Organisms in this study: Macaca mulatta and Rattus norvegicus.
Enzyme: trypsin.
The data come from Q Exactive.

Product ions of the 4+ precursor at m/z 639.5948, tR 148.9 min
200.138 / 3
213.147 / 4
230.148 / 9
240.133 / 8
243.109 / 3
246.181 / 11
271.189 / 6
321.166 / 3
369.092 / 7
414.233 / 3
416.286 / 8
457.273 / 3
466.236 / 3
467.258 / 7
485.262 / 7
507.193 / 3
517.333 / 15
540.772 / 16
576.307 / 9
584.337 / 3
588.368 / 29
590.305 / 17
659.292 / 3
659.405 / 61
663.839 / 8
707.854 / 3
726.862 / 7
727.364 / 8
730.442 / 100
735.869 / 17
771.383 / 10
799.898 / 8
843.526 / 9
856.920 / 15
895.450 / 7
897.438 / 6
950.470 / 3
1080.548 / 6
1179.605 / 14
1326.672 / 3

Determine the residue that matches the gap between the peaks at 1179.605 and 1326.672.
The gap equals 147.067 and corresponds to phenylalanine (F), which has a residue mass of 147.068.

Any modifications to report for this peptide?
No.

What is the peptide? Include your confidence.
TKEQASHLGGAVFSGAGNIAAATGLVK
Estimated probability: 99%
Also possible: none close

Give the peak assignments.
730.442: y8; 659.405: y7; 588.368: y6; 735.869: b15^2; 590.305: b12^2; 540.772: b11^2; 517.333: y5; 856.920: b18^2; 1179.605: b12; 246.181: y2; 771.383: b16^2; 843.526: y9; 230.148: b2; 799.898: b17^2; 663.839: b13^2; 727.364: b15-NH3^2; 416.286: y4; 726.862: b15-H2O^2; 895.450: b8; 1080.548: b11; 1326.672: b13; 243.109: AGN internal

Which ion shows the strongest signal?
The ion at m/z 730.442 is y8, corresponding to the last 8 residues (AAATGLVK), charge 1+.

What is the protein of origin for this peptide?
Beta-synuclein (Sncb, Q63754, Rattus norvegicus), residues 59 to 85; it is shared, with other genes numbering 2.

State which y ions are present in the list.
y2, y4, y5, y6, y7, y8 and y9.